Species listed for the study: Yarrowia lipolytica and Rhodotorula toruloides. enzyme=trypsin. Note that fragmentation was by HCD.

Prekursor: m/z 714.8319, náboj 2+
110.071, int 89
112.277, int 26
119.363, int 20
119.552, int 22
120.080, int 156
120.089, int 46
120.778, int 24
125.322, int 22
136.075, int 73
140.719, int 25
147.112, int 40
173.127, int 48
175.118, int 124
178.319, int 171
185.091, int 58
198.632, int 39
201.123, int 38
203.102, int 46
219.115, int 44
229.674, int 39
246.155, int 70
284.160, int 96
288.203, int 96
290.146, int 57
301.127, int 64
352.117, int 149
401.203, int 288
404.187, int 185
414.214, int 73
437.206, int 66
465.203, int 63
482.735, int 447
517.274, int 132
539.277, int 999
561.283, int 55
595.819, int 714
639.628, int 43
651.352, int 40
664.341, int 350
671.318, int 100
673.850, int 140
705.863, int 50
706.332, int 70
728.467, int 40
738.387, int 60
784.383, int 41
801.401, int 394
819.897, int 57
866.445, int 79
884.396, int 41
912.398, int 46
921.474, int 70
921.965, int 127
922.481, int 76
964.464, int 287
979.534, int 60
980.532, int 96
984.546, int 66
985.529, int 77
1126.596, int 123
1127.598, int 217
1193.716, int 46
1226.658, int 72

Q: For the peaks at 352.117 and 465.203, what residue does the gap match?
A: The match is leucine or isoleucine (L/I): gap 113.086, residue mass 113.084.

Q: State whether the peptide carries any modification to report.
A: Yes, record trioxidation on C2.

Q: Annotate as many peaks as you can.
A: y8++ 539.277 | y9++ 595.819 | y7++ 482.735 | y6 801.401 | y5 664.341 | y6++ 401.203 | y7 964.464 | y3 404.187 | imm F 120.080 | b3 352.117 | y4 517.274 | y1 175.118 | y10++ 671.318 | imm H 110.071 | imm Y 136.075 | internal LYH 414.214 | a4 437.206 | internal YH 301.127 | b4 465.203 | y2 290.146 | internal LYHF 561.283 | b7 912.398 | a7 884.396

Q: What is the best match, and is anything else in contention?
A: SC(triox)LLYHFLNDR
Probability correct: 90%
Runners-up: none close

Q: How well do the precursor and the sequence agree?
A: Expected m/z 714.8325; deviation -0.8 ppm.